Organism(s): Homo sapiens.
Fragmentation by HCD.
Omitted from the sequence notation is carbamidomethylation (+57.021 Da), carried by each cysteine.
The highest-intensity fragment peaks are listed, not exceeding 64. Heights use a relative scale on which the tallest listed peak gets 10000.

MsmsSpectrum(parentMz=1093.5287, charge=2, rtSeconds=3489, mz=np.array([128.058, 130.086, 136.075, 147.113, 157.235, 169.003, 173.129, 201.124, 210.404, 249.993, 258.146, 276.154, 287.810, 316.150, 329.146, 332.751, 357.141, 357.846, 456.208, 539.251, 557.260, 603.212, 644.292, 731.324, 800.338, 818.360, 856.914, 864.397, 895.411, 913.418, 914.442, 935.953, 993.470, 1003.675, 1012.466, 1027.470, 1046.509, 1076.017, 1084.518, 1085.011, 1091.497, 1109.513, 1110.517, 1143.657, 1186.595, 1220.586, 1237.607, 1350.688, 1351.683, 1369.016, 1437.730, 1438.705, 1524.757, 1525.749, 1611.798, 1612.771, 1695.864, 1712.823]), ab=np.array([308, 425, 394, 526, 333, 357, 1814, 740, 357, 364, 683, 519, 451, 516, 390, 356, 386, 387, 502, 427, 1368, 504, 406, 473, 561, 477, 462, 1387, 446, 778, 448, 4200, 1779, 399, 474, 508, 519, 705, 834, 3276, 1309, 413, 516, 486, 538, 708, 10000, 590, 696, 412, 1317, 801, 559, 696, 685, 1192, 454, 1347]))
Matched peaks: 147.113 = y1 +K, 276.154 = y2 +E, 864.397 = y7, 1027.470 = y8 +Y, 1237.607 = y10 +PL, 1350.688 = y11 +I, 1437.730 = y12 +S, 1524.757 = y13 +S, 1611.798 = y14 +S, 1712.823 = y15 +T, 856.914 = y15++, 935.953 = y17++ +GT, 993.470 = y18++ +D, 201.124 = b2 +SL, 316.150 = b3 +D, 1046.509 = b11, 130.086 = y1-NH3, 258.146 = y2-H2O, 1220.586 = y10-NH3, 456.208 = b5-H2O, 557.260 = b6-H2O, 644.292 = b7-H2O, 731.324 = b8-H2O, 818.360 = b9-H2O, 173.129 = a2, 1084.518 = precursor-H2O++, 1085.011 = precursor-NH3++, 136.075 = Y immonium, 1351.683 = y11 isotope, 1525.749 = y13 isotope
Suggested sequence: SLDGTTSSSIPLYRSSEEEK (confidence 0.99)
Modified residues: none
Precursor error: +1.9 ppm
Bonds covered: 13 of 19
Protein match: Sorbin and SH3 domain-containing protein 2 (SORBS2, O94875)
Residues: 43-62
Precursor neutral mass: 2185.043 Da
Order not shown by the fragments: S1-L2, G4-T5, R14-E18